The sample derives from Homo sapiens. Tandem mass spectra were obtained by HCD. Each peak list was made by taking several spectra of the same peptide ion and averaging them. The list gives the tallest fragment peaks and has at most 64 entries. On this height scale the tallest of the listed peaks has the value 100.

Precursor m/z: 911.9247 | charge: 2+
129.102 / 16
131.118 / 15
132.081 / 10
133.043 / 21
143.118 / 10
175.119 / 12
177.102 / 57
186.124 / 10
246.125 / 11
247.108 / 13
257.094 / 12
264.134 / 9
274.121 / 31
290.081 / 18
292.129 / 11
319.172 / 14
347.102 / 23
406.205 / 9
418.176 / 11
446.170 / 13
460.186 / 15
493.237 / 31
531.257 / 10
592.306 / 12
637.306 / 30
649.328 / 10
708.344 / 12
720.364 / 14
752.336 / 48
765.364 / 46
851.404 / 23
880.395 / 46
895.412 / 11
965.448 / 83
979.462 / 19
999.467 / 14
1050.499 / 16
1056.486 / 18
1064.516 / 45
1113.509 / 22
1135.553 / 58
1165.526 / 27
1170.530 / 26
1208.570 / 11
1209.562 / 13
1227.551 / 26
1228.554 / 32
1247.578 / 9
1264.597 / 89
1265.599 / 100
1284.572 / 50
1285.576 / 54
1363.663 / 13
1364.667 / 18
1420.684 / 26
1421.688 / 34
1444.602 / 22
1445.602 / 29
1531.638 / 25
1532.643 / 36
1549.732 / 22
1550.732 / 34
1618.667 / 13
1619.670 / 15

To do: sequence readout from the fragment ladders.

The precursor appears at m/z 911.9247 with charge 2+; its neutral mass is 1821.835 Da.

y ladder as read from the C-terminus, with water plus a proton (19.018) as the base:
y 319.172: +300.154 = a gap that this step does not resolve
y 406.205: +87.033 = S
y 493.237: +87.032 = S
y 592.306: +99.069 = V
y 752.336: +160.030 = a gap that may be C + G (this step gives no order)
y 851.404: +99.068 = V
y 965.448: +114.044 = N
y 1064.516: +99.068 = V
y 1135.553: +71.037 = A
y 1264.597: +129.044 = E
y 1363.663: +99.066 = V
y 1420.684: +57.021 = G
y 1549.732: +129.048 = E
What remains between the final y ion and the whole peptide (MH+)? 273.11 = a gap that may be S + W (this step gives no order)

b series, N-terminal end first, starting from the mass of a proton (1.007):
b2 274.121: +273.114 = a gap that may be S + W (this step gives no order)
b 460.186: +186.065 = a gap that may be W, or A + D, or E + G (this step gives no order)

Result: {273.114}EGVEAVNV{160.030}VSS{300.154}, incomplete where a mass is shown.

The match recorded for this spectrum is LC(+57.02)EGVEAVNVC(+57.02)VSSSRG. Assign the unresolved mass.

LC(+57.02) weighs 273.115, for the gap of 273.114.
C(+57.02) weighs 160.031, for the gap of 160.030.
SRG weighs 300.155, for the gap of 300.154.
The whole peptide comes to 1821.835 Da, against 1821.835 measured.

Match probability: 99%
Matched peaks:
- 133.043: C(cam) immonium
- 246.125: a2
- 274.121: b2
- 319.172: y3
- 347.102: internal C(+57.02)EG
- 406.205: y4
- 446.170: internal C(+57.02)EGV
- 460.186: b4
- 493.237: y5
- 592.306: y6
- 752.336: y7
- 851.404: y8
- 965.448: y9
- 1064.516: y10
- 1135.553: y11
- 1247.578: y12-NH3
- 1264.597: y12
- 1265.599: y12 M+1
- 1363.663: y13
- 1364.667: y13 M+1
- 1420.684: y14
- 1421.688: y14 M+1
- 1549.732: y15
- 1550.732: y15 M+1